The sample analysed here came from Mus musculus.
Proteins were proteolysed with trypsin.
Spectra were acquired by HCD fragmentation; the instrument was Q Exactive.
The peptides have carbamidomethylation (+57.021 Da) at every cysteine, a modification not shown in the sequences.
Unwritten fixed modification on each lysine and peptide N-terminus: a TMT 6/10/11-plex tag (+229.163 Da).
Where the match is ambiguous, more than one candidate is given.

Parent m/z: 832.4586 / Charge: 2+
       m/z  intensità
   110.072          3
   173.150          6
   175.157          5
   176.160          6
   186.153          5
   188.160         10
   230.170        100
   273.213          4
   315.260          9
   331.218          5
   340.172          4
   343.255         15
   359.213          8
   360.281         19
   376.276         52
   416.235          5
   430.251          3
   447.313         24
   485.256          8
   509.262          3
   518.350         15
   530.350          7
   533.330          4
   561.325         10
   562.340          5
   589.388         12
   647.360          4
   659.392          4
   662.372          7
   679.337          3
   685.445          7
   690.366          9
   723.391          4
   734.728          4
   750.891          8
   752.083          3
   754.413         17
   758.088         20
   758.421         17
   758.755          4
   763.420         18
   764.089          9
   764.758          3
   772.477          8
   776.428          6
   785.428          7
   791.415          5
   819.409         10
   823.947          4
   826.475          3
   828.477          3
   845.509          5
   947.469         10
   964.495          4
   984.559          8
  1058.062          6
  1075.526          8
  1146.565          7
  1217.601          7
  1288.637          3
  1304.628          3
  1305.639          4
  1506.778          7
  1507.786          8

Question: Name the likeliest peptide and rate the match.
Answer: LW[Dioxidation]EEQQAAAK
Estimated probability: 0.90

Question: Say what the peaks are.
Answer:
  230.170 cleaved tag
  315.260 a1
  343.255 b1
  376.276 y1
  447.313 y2
  518.350 y3
  533.330 a2
  561.325 b2
  589.388 y4
  662.372 a3
  690.366 b3
  791.415 a4
  819.409 b4
  823.947 p-NH3++
  828.477 y6-NH3
  845.509 y6
  947.469 b5
  1075.526 b6
  1146.565 b7
  1217.601 b8
  1288.637 b9
  1304.628 y9-NH3
  1305.639 y9-NH3 isotope

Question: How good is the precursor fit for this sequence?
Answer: Against the calculated m/z of 832.4564, the error is +2.6 ppm.

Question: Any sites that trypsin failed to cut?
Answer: No, none.

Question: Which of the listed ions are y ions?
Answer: y1, y2, y3, y4 and y6.

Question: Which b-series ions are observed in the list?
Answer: b1, b2, b3, b4, b5, b6, b7, b8 and b9.